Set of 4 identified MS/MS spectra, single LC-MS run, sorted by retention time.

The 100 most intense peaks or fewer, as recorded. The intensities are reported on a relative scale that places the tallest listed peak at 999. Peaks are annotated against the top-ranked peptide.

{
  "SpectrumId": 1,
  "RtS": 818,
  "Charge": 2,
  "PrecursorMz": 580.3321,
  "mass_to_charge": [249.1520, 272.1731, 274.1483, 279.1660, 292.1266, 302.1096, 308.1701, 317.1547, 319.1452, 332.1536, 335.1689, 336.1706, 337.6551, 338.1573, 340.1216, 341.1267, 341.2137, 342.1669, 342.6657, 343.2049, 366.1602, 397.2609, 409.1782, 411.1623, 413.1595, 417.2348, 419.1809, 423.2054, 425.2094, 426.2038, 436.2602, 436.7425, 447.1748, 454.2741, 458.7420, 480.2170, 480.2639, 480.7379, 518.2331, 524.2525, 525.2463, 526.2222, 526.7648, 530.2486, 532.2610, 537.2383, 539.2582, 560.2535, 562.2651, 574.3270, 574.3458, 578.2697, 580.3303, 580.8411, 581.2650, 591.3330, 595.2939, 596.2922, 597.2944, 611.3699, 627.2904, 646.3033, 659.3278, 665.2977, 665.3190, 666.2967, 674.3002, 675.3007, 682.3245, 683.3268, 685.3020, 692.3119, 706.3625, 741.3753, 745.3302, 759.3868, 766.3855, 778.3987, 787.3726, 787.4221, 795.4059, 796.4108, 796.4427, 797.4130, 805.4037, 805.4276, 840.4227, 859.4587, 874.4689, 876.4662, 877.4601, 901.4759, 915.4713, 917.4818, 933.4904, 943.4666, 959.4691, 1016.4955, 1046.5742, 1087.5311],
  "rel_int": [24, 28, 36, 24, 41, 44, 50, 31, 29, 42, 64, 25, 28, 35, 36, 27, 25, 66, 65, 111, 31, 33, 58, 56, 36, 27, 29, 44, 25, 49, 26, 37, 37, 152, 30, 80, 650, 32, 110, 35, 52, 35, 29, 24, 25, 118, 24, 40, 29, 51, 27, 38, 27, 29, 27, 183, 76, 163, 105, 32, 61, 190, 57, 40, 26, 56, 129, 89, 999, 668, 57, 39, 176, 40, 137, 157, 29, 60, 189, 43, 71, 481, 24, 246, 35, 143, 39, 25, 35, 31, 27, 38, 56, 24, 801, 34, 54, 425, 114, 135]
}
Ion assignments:
* 397.2609 = y3
* 454.2741 = y4
* 591.3330 = y5
* 706.3625 = y6
* 805.4276 = y7
* 876.4662 = y8
* 933.4904 = y9
* 1046.5742 = y10
* 787.4221 = y7-H2O
* 915.4713 = y9-H2O
* 458.7420 = y9-NH3^2
* 580.3303 = prec^2
* 308.1701 = int(GHI)
* 447.1748 = int(DHGH)
Candidates: {"LIGAVDHGHIK": 0.99}
Mods: none; Molecular formula: C52H86N16O14; Calculated monoisotopic mass: 1158.6509 Da; Cleavages seen: 8 of 10
Likely interfering peptide: AAGYISDHAPR (2+), giving y2 272.1731, y3 343.2049, y4 480.2639, y5 595.2939, y6 682.3245, y7 795.4059

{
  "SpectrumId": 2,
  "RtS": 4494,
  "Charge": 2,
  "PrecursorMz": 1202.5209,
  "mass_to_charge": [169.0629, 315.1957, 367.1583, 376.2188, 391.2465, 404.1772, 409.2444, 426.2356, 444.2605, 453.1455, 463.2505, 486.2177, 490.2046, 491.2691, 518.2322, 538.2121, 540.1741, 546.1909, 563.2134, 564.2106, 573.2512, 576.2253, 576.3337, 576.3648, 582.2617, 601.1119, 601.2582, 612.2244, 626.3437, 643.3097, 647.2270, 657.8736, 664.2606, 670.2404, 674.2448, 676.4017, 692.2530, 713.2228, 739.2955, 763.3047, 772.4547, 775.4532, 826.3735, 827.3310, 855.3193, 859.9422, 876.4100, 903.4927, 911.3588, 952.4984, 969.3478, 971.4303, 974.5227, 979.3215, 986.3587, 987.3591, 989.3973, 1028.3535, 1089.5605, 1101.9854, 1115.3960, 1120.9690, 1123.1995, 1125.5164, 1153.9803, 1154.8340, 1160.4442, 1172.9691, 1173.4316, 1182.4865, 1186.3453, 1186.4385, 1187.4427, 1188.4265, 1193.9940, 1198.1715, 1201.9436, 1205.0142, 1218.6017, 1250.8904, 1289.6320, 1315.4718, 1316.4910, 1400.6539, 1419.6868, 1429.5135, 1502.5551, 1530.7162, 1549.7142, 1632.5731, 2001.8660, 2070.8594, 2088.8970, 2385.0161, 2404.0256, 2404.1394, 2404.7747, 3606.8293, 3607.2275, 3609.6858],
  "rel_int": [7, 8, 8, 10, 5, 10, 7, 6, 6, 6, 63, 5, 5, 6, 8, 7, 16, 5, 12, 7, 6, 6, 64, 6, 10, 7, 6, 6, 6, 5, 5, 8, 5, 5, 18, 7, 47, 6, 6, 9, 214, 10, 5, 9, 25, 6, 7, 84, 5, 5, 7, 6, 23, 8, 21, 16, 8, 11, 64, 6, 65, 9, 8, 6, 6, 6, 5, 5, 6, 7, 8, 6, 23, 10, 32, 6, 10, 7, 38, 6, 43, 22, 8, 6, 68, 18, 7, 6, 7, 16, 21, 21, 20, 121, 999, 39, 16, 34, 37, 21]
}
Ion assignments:
* 376.2188 = y3
* 463.2505 = y4
* 576.3337 = y5
* 772.4547 = y7
* 903.4927 = y8
* 974.5227 = y9
* 1089.5605 = y10
* 1218.6017 = y11
* 1289.6320 = y12
* 1549.7142 = y14
* 2001.8660 = y17
* 2088.8970 = y18
* 563.2134 = b5
* 692.2530 = b6
* 855.3193 = b7
* 986.3587 = b8
* 1115.3960 = b9
* 1186.4385 = b10
* 1315.4718 = b11
* 1632.5731 = b14
* 1400.6539 = y13-H2O
* 2070.8594 = y18-H2O
* 674.2448 = b6-H2O
* 664.2606 = a6
* 1193.9940 = prec-NH3^2
* 2404.0256 = prec
* 453.1455 = int(C[Carbamidomethyl]EY)
* 540.1741 = int(SC[Carbamidomethyl]EY)
* 987.3591 = b8+i
Candidates: {"SDISC[Carbamidomethyl]EYMEAEDAMPVLSTQK": 0.99}
Mods: carbamidomethylation on C5; Molecular formula: C99H158N24O39S3; Calculated monoisotopic mass: 2403.0280 Da; Cleavages seen: 15 of 20

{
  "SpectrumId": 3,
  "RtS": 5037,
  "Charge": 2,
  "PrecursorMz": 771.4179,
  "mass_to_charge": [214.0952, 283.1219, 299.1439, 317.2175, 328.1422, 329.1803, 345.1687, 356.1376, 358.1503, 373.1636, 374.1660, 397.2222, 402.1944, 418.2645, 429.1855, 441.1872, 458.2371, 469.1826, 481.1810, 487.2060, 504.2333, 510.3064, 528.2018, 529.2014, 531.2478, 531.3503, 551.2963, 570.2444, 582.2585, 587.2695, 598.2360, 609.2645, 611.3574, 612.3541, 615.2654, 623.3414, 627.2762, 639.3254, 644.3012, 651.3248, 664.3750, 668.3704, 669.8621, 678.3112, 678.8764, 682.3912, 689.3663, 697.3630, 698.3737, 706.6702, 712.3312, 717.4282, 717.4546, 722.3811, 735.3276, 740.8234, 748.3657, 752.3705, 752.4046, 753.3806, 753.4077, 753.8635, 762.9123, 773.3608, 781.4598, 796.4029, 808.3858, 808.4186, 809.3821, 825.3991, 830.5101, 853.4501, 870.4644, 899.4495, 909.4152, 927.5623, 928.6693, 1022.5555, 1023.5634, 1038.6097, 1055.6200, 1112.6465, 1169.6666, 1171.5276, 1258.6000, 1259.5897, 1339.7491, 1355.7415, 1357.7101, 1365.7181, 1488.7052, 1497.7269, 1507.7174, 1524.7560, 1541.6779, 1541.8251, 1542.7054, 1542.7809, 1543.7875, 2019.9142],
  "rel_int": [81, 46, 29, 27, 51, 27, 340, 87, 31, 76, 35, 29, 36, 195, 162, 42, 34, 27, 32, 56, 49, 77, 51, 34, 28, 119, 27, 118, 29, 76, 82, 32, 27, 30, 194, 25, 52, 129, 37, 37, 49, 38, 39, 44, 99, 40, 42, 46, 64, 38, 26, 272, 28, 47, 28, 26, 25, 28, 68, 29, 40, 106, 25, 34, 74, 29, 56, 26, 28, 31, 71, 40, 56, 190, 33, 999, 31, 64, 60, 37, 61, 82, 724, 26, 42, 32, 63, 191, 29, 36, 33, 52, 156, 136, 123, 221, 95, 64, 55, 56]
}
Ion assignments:
* 317.2175 = y3
* 418.2645 = y4
* 531.3503 = y5
* 717.4282 = y6
* 830.5101 = y7
* 927.5623 = y8
* 1055.6200 = y9
* 1112.6465 = y10
* 1169.6666 = y11
* 1355.7415 = y12
* 373.1636 = b2
* 487.2060 = b4
* 615.2654 = b5
* 825.3991 = b7
* 669.8621 = y12-NH3^2
* 598.2360 = b5-NH3
* 345.1687 = a2
* 402.1944 = a3
* 587.2695 = a5
* 1541.8251 = prec
* 397.2222 = int(PIW)
* 429.1855 = int(WGGQ)
* 510.3064 = int(PIWI)
* 611.3574 = int(PIWIT)
* 682.3912 = int(PIWITA)
* 374.1660 = b2+i
Candidates: {"WWGGQPIWITAVK": 0.99}
Mods: none; Molecular formula: C77H108N18O16; Calculated monoisotopic mass: 1540.8191 Da; Cleavages seen: 10 of 12

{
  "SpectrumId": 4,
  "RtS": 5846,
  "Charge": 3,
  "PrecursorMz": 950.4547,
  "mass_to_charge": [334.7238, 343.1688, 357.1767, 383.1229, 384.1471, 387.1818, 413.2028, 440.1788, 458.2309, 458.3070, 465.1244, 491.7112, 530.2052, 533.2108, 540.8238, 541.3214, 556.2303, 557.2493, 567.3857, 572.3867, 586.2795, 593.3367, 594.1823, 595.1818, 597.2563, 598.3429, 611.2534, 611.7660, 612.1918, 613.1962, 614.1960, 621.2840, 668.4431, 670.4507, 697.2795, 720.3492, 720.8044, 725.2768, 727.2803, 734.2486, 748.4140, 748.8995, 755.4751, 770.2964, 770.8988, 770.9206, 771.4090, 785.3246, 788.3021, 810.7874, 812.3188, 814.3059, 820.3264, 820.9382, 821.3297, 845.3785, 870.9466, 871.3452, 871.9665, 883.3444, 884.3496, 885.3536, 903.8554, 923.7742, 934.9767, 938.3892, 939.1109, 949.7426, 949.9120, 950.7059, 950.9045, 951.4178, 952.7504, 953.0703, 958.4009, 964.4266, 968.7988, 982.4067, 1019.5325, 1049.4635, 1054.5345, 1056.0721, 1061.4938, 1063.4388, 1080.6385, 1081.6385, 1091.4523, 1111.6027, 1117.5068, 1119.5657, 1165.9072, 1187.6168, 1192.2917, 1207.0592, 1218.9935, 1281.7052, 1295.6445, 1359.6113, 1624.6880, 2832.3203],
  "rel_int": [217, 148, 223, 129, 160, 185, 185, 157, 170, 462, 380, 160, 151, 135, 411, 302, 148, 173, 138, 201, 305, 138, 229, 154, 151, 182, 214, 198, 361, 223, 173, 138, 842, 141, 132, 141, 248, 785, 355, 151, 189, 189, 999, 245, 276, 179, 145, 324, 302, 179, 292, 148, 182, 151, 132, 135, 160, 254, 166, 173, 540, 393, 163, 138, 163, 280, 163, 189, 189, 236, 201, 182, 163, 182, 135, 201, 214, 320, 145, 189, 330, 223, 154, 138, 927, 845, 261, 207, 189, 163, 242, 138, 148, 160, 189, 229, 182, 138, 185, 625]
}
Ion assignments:
* 458.3070 = y4
* 668.4431 = y6
* 334.7238 = y6^2
* 755.4751 = y7
* 1080.6385 = y10
* 540.8238 = y10^2
* 1281.7052 = y12
* 1019.5325 = y19^2
* 1119.5657 = y21^2
* 465.1244 = b4
* 612.1918 = b5
* 725.2768 = b6
* 812.3188 = b7
* 883.3444 = b8
* 982.4067 = b9
* 1054.5345 = y20-NH3^2
* 594.1823 = b5-H2O
* 964.4266 = b9-H2O
* 697.2795 = a6
* 357.1767 = int(VEQ)
* 413.2028 = int(PDLS)
* 541.3214 = y10^2+i
* 595.1818 = b5-H2O+i
* 613.1962 = b5+i
* 614.1960 = b5+2i
* 1081.6385 = y10+i
Candidates: {"DM[Oxidation]DSFISAVEQAEESNPDLSPLALVR": 0.90}
Mods: oxidation on M2; Molecular formula: C121H193N31O46S; Calculated monoisotopic mass: 2848.3437 Da; Cleavages seen: 11 of 25

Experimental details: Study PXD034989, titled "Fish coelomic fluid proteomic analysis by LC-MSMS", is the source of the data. Proteolytic enzyme: trypsin. Instrument of acquisition: timsTOF Pro.